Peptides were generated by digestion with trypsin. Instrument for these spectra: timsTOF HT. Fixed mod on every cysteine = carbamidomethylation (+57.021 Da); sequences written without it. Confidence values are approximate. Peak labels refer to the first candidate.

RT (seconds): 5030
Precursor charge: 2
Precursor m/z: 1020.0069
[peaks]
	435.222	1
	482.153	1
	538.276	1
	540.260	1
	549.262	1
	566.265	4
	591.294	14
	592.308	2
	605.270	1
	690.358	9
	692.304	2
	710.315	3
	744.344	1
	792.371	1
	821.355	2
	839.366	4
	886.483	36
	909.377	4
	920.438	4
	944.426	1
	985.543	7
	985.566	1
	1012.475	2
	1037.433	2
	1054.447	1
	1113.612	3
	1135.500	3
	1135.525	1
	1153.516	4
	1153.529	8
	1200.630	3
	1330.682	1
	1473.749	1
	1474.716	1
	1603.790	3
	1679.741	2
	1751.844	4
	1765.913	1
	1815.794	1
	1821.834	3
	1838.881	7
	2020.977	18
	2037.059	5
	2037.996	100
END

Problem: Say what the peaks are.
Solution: y5 (591.294), y6 (690.358), y8 (886.483), y9 (985.543), y10 (1113.612), y11 (1200.630), y14 (1473.749), y16 (1751.844), y17 (1838.881), b4 (435.222), b5 (566.265), b7 (710.315), b8 (839.366), b10 (1054.447), b11 (1153.516), y11-NH3++ (592.308), y17-NH3 (1821.834), b6-H2O (605.270), b7-H2O (692.304), b8-H2O (821.355), b10-NH3 (1037.433), b11-H2O (1135.500)

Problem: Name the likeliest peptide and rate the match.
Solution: TVSFMGSESQVPVVGLMDR
Match confidence: 0.99
Also possible: -

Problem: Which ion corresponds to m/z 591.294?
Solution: m/z 591.294 corresponds to y5, i.e. the last 5 residues (GLMDR), charge 1+.

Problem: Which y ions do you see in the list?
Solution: y5, y6, y8, y9, y10, y11, y14, y16 and y17.

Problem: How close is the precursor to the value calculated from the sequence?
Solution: Against the calculated m/z of 1020.0005, the error is +6.3 ppm.